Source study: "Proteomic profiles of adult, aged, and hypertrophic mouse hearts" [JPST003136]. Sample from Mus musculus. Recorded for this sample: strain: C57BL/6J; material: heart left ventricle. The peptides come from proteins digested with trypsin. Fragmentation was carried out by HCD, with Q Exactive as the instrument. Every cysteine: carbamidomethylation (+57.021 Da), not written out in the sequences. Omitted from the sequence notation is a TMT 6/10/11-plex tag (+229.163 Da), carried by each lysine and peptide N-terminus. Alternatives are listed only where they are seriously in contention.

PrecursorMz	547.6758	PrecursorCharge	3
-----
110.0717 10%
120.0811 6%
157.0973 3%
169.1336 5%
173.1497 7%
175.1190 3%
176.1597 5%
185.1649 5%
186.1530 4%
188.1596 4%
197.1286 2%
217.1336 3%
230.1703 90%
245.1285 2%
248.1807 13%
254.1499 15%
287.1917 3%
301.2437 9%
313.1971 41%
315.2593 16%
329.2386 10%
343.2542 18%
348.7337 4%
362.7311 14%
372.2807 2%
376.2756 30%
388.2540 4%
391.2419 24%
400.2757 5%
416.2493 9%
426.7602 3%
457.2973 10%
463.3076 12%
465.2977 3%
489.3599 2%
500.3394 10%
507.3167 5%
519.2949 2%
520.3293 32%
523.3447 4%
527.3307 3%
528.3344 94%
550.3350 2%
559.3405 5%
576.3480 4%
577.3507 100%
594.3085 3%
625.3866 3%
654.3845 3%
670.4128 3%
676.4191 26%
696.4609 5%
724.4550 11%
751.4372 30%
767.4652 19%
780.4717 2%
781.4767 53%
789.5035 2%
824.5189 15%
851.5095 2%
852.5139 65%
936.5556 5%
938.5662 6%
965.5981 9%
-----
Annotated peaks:
376.2756  y1 +K
463.3076  y2 +S
520.3293  y3 +G
577.3507  y4 +G
676.4191  y5 +V
789.5035  y6 +L
287.1917  b1 +G
400.2757  b2 +L
457.2973  b3 +G
528.3344  b4 +A
625.3866  b5 +P
724.4550  b6 +V
781.4767  b7 +G
852.5139  b8 +A
965.5981  b9 +L
559.3405  y4-H2O
372.2807  a2
500.3394  a4
696.4609  a6
824.5189  a8
157.0973  int. VG
169.1336  int. PV-CO
197.1286  int. PV
254.1499  int. PVG
230.1703  whole tag
Sequence: GLGAPVGALVGGSK, firm
Calculated monoisotopic mass: 1640.0027 Da; Share of listed intensity explained: 66%; Cleavages seen: 13 of 13; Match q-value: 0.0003; Stretches of unproven order: none